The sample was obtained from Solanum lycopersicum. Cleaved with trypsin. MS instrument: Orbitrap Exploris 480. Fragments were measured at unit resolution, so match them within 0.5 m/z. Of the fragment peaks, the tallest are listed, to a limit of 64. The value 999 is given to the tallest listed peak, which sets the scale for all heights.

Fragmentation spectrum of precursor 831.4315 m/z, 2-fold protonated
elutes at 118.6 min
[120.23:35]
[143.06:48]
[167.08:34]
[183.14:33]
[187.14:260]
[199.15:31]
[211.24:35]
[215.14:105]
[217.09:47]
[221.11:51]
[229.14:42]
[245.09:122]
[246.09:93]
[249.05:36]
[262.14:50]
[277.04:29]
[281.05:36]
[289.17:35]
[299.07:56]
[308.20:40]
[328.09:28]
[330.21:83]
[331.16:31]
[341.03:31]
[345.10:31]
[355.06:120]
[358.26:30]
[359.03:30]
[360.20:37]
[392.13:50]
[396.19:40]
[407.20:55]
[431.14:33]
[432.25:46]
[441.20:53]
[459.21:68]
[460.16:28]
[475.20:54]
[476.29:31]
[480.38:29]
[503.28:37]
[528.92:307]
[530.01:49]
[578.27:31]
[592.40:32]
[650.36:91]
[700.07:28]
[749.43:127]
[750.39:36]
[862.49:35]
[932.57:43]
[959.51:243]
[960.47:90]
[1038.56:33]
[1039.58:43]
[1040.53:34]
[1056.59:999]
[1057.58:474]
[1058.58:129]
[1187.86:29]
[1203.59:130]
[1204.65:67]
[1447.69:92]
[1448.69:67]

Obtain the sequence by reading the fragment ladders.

The precursor ion at m/z 831.4315 carries charge 2+, so its neutral mass is 1660.848 Da.

y ladder from the C-terminus, baseline water + proton = 19.018:
y(n) 432.25: +413.23 = an unresolved gap
y(n) 503.28: +71.03 = A
y(n) 650.36: +147.08 = F
y(n) 749.43: +99.07 = V
y(n) 862.49: +113.06 = L/I
y(n) 959.51: +97.02 = P
y(n) 1056.59: +97.08 = P
y(n) 1203.59: +147.00 = F
y(n) 1447.69: +244.10 = possibly D + E, or F + P, or L/I + M, or M(+15.99) + P
Subtract the last y ion from the whole peptide (MH+): 214.17 = possibly D + V, or L/I + T

b ladder from the N-terminus, baseline proton = 1.007:
b2 215.14: +214.13 = possibly D + V, or L/I + T
b3 330.21: +115.07 = D
b4 459.21: +129.00 = E

So far the sequence reads [214.13 Da]DEFPPLVFA[413.23 Da], with masses in place of the unread parts. Mass does not tell L from I, so L stands for either.

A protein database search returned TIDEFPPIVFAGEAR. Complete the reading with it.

214.13 = TI (calculated 214.132)
413.23 = GEAR (calculated 413.202)
Whole peptide: calculated 1660.846 Da, measured 1660.848.

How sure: very strong, 99%
Fragment matches: 187.14 a2, 215.14 b2, 229.14 y2-NH3, 330.21 b3, 358.26 y3-NH3, 431.14 a4, 432.25 y4, 441.20 b4-H2O, 459.21 b4, 460.16 b4 iso1, 480.38 y9++, 503.28 y5, 528.92 y10++, 578.27 a5, 650.36 y6, 749.43 y7, 750.39 y7 iso1, 862.49 y8, 959.51 y9, 960.47 y9 iso1, 1038.56 y10-H2O, 1039.58 y10-NH3, 1040.53 y10-NH3 iso1, 1056.59 y10, 1057.58 y10 iso1, 1203.59 y11, 1204.65 y11 iso1, 1447.69 y13, 1448.69 y13 iso1